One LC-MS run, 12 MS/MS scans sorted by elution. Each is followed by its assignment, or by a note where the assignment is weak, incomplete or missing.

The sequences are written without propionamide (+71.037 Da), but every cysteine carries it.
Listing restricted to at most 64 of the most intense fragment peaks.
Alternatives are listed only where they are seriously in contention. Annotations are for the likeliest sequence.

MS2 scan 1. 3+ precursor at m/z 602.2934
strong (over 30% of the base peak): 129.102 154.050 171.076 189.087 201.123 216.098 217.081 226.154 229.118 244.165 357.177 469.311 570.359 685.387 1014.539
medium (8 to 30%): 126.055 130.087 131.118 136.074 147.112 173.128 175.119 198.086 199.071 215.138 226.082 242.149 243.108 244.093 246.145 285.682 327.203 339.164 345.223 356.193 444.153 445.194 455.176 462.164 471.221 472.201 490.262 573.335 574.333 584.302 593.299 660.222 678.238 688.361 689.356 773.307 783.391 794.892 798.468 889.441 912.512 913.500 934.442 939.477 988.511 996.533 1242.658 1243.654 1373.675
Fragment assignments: 147.112 [y1] | 244.165 [y2] | 469.311 [y4] | 570.359 [y5] | 285.682 [y5++] | 685.387 [y6] | 798.468 [y7] | 913.500 [y8] | 1014.539 [y9] | 1242.658 [y11] | 1373.675 [y12] | 794.892 [y14++] | 217.081 [b2] | 678.238 [b6] | 129.102 [y1-H2O] | 130.087 [y1-NH3] | 226.154 [y2-H2O] | 996.533 [y9-H2O] | 199.071 [b2-H2O] | 660.222 [b6-H2O] | 773.307 [b7-H2O] | 189.087 [a2] | 327.203 [internal-TPK] | 445.194 [internal-DITD] | 462.164 [internal-SQMD] | 1243.654 [y11 M+1]
Rank 1: SESQMDITDIN[Deamidated]TPKPK [firm]
PTMs: deamidation on N11
Molecular formula: C75H125N19O30S
Calculated mass: 1803.8560 Da
Measured neutral mass: 1803.858 Da
Stretches of unproven order: S1-E2, S3-Q4, P13-K14

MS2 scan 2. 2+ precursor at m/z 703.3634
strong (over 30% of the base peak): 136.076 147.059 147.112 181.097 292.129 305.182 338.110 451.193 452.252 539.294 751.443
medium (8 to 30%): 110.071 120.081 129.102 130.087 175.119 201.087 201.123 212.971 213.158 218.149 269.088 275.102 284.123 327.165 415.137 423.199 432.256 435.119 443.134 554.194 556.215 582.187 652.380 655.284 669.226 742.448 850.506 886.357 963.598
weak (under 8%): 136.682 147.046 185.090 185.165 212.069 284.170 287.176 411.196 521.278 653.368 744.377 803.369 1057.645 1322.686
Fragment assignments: 147.112 [y1] | 284.170 [y2] | 539.294 [y5] | 652.380 [y6] | 751.443 [y7] | 850.506 [y8] | 963.598 [y9] | 212.069 [b2] | 269.088 [b3] | 443.134 [b4] | 556.215 [b5] | 655.284 [b6] | 129.102 [y1-H2O] | 130.087 [y1-NH3] | 521.278 [y5-H2O] | 415.137 [a4] | 110.071 [immonium H]
Rank 1: N[Ammonia-loss]NGCLVVLPGTHK [speculative] / NN[Ammonia-loss]GCLVVLPGTHK [speculative]
Positional isomers that this scan does not fully resolve.
Measured neutral mass: 1404.712 Da

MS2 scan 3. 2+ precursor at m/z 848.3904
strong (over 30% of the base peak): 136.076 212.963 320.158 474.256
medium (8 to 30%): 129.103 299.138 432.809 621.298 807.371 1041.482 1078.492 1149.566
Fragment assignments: 474.256 [y4] | 621.298 [y5] | 807.371 [y6] | 1041.482 [y8] | 320.158 [b3] | 1149.566 [y10-CH4SO] | 129.103 [a2] | 136.076 [immonium Y]
Rank 1: GVYYATAYWM[Oxidation]PTEK [good]
PTMs: oxidation on M10
Molecular formula: C80H110N16O23S
Calculated mass: 1694.7650 Da
Measured neutral mass: 1694.766 Da
Cleavage: one end was not made by the enzyme
Stretches of unproven order: G1-Y3, Y4-T6, A7-Y8, P11-K14

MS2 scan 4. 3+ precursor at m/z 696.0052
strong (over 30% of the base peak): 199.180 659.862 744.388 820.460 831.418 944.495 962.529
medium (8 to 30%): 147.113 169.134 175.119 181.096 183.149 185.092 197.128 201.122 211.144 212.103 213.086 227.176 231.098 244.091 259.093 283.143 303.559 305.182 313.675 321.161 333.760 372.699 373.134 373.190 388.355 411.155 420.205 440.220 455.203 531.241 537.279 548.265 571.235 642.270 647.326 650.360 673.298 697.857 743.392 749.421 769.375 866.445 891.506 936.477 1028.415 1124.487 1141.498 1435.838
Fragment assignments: 147.113 [y1] | 305.182 [y3] | 420.205 [y4] | 548.265 [y5] | 647.326 [y6] | 744.388 [y7] | 372.699 [y7++] | 831.418 [y8] | 944.495 [y9] | 244.091 [b3] | 373.134 [b4] | 1028.415 [b10] | 1141.498 [b11] | 531.241 [y5-NH3] | 1124.487 [b11-NH3] | 169.134 [internal-PV-CO] | 183.149 [internal-PI-CO] | 185.092 [internal-SP] | 197.128 [internal-PV] | 199.180 [internal-IL-CO] | 201.122 [internal-LS] | 211.144 [internal-PI] | 227.176 [internal-IL] | 231.098 [internal-EE-CO] | 259.093 [internal-EE]
Rank 1: GGEEPIEDSNILSPVQDGTK with an M+1 precursor [firm]
PTMs: none
Molecular formula: C87H141N23O36
Calculated mass: 2083.9910 Da
Measured neutral mass: 2084.994 Da (M+1 peak)
Stretches of unproven order: G1-E3, P5-N10, G18-T19

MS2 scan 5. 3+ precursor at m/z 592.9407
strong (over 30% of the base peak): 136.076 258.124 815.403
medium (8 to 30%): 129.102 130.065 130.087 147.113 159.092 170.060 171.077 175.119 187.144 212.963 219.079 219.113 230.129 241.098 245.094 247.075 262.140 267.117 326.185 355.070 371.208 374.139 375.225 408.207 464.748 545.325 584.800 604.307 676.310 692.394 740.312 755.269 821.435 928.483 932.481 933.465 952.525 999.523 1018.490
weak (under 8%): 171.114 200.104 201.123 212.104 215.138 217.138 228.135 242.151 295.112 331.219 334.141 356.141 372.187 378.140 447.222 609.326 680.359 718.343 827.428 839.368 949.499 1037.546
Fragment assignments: 147.113 [y1] | 262.140 [y2] | 375.225 [y3] | 545.325 [y5] | 692.394 [y6] | 821.435 [y7] | 949.499 [y8] | 295.112 [b2] | 755.269 [b6] | 129.102 [y1-H2O] | 130.087 [y1-NH3] | 932.481 [y8-NH3] | 267.117 [a2] | 136.076 [immonium Y]
Rank 1: YMSPM[Oxidation]EAQEFGILDK with an M+2 precursor [good]
PTMs: oxidation on M5
Molecular formula: C78H119N17O26S2
Calculated mass: 1773.7954 Da
Measured neutral mass: 1775.800 Da (M+2 peak)
Stretches of unproven order: Y1-M2, S3-E6, G11-I12

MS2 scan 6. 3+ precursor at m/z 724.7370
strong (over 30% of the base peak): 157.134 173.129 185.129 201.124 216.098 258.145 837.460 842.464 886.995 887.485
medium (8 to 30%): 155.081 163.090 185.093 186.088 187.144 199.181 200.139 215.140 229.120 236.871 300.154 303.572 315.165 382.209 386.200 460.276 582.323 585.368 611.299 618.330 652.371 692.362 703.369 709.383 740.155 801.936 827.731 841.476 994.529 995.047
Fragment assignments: 460.276 [y4] | 842.464 [y8] | 652.371 [y12++] | 801.936 [y15++] | 837.460 [y16++] | 886.995 [y17++] | 994.529 [y19++] | 185.129 [b2] | 258.145 [y2-H2O] | 382.209 [b4-H2O] | 157.134 [a2] | 300.154 [internal-ALD] | 315.165 [internal-SQV]
Rank 1: IASQVAALDLGYKPGVEAIQ[Deamidated]K [good]
PTMs: deamidation on Q20
Molecular formula: C98H162N24O31
Calculated mass: 2171.1838 Da
Measured neutral mass: 2171.189 Da
Stretches of unproven order: I1-A2, S3-Q4, A7-D9, L10-K13, P14-E17, A18-K21

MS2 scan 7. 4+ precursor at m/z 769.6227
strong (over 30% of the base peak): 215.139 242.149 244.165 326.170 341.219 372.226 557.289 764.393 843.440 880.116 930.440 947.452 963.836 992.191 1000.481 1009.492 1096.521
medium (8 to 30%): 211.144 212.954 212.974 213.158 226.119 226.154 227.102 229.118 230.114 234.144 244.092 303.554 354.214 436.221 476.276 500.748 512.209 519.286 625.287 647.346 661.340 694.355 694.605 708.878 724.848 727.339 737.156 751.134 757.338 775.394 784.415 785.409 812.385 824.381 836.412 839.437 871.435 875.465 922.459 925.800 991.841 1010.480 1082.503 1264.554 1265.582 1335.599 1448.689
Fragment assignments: 234.144 [y2] | 775.394 [y7] | 922.459 [y8] | 1009.492 [y9] | 1096.521 [y10] | 213.158 [b2] | 947.452 [b8] | 226.119 [internal-PAG] | 242.149 [internal-AGL]
Rank 1: VITNQYNNPAGLYSSENISSFNNALESK with an M+1 precursor [fair] / VITNQYNNPAGLYSSEN[Deamidated]ISSFNNALESK [speculative]
The 1 Da shift has two readings: isotope or deamidation.
Measured neutral mass: 3074.462 Da (M+1 peak)

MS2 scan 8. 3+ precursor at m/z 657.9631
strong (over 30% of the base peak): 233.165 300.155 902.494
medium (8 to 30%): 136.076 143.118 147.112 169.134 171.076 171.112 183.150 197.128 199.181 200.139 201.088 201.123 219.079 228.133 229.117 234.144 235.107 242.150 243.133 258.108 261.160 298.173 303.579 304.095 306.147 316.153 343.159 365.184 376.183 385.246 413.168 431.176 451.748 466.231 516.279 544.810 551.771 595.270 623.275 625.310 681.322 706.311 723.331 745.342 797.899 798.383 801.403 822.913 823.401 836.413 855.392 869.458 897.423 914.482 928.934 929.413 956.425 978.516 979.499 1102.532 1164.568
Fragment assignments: 147.112 [y1] | 234.144 [y2] | 365.184 [y3] | 466.231 [y4] | 595.270 [y5] | 723.331 [y6] | 836.413 [y7] | 304.095 [b3] | 706.311 [y6-NH3] | 219.079 [a2]
Rank 1: DMGM[Oxidation]QEVAEQLQETMSK with an M+1 precursor [fair] / DM[Oxidation]GMQEVAEQLQETMSK with an M+1 precursor [speculative]
Positional isomers that this scan does not fully resolve.
Measured neutral mass: 1970.867 Da (M+1 peak)

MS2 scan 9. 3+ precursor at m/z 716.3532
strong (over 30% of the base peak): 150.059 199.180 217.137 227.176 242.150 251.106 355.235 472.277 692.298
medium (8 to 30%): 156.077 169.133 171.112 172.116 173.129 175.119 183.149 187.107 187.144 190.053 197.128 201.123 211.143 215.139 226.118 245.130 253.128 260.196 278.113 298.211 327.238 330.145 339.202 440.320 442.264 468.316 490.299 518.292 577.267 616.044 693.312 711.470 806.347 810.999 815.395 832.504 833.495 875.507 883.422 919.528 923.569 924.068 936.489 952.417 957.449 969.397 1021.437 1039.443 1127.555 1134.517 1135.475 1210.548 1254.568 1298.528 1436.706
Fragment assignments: 150.059 [y1] | 251.106 [y2] | 227.176 [b2] | 298.211 [b3] | 355.235 [b4] | 468.316 [b5] | 1436.706 [b14] | 883.422 [b17-H2O++] | 199.180 [a2] | 327.238 [a4] | 440.320 [a5] | 242.150 [internal-LAG]
Rank 1: ILAGLYNPGDGHIDPYSLTM [good]
PTMs: none
Molecular formula: C97H147N23O30S
Calculated mass: 2146.0405 Da
Measured neutral mass: 2146.038 Da
Cleavage: one end was not made by the enzyme
Stretches of unproven order: Y6-D14, P15-L18

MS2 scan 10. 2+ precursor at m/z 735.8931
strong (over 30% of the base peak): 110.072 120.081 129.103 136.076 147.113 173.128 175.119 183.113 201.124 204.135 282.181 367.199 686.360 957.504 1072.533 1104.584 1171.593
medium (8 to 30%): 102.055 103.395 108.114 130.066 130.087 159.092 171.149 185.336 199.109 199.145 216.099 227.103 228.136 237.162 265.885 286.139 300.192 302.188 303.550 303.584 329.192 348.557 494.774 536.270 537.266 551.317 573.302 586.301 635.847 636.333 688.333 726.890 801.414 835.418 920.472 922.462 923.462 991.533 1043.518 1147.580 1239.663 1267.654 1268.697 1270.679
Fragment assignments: 147.113 [y1] | 204.135 [y2] | 367.199 [y3] | 551.317 [y5] | 688.333 [y6] | 801.414 [y7] | 957.504 [y9] | 1072.533 [y10] | 1171.593 [y11] | 586.301 [y11++] | 1270.679 [y12] | 635.847 [y12++] | 686.360 [y13++] | 201.124 [b2] | 300.192 [b3] | 920.472 [b9] | 1104.584 [b11] | 1267.654 [b12] | 129.103 [y1-H2O] | 130.087 [y1-NH3] | 183.113 [b2-H2O] | 282.181 [b3-H2O] | 173.128 [a2] | 1239.663 [a12] | 726.890 [precursor-H2O++] | 171.149 [internal-VV-CO] | 199.145 [internal-VV] | 136.076 [immonium Y]
Rank 1: VTVVDGVLDALYGK and a sodium ion in place of a proton (+21.982 Da), position not fixed by the fragments [good]
Measured neutral mass: 1469.772 Da

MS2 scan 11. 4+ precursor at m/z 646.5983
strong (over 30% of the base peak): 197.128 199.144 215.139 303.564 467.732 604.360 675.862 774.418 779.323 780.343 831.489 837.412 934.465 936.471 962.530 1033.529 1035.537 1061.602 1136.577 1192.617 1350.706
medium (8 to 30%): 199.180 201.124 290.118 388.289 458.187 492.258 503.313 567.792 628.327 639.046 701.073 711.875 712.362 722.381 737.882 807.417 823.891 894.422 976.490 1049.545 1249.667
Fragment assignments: 388.289 [y3] | 503.313 [y4] | 604.360 [y5] | 831.489 [y7] | 962.530 [y8] | 1061.602 [y9] | 1249.667 [y11] | 1350.706 [y12] | 675.862 [y12++] | 199.144 [b2] | 1035.537 [b10] | 936.471 [y17-H2O++] | 1033.529 [y19-H2O++] | 290.118 [internal-TGM]
Rank 1: VVVTVHGEVDPVTGMVMNLTDLKK with an M+2 precursor [good]
PTMs: none
Molecular formula: C113H193N29O35S2
Calculated mass: 2580.3655 Da
Measured neutral mass: 2582.364 Da (M+2 peak)
Stretches of unproven order: V3-D10, P11-V12, G14-M15, N18-L19, L22-K24

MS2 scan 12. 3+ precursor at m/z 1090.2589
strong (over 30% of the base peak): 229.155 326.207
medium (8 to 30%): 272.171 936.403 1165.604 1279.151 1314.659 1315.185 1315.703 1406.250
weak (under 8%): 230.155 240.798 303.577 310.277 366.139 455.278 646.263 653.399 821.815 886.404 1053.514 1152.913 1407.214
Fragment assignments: 229.155 [y2] | 326.207 [y3] | 1407.214 [y26++] | 455.278 [b4] | 1165.604 [b21++] | 1315.185 [b24++] | 1406.250 [b26-H2O++]
Rank 1: VIELLPEN[Deamidated]HGQYSLALHLTEAVEAISLPPL with an M+1 precursor [tentative] / VIELLPENHGQ[Deamidated]YSLALHLTEAVEAISLPPL with an M+1 precursor [speculative] / VIELLPENHGQYSLALHLTEAVEAISLPPL with an M+2 precursor [speculative]
The 1 Da shift has two readings: isotope or deamidation.
Measured neutral mass: 3267.755 Da (M+1 peak)

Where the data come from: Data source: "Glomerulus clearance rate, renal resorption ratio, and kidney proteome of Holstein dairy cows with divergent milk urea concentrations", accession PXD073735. Sample from Bos taurus. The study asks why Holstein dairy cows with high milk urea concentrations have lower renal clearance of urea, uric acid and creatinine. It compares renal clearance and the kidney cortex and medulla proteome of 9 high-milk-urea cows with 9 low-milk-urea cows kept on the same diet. Sample conditions: strain: German Holstein; material: kidney cortex and medulla; medium: total mixed ration, 15% crude protein. Proteins were proteolysed with trypsin. The instrument used was Q Exactive HF.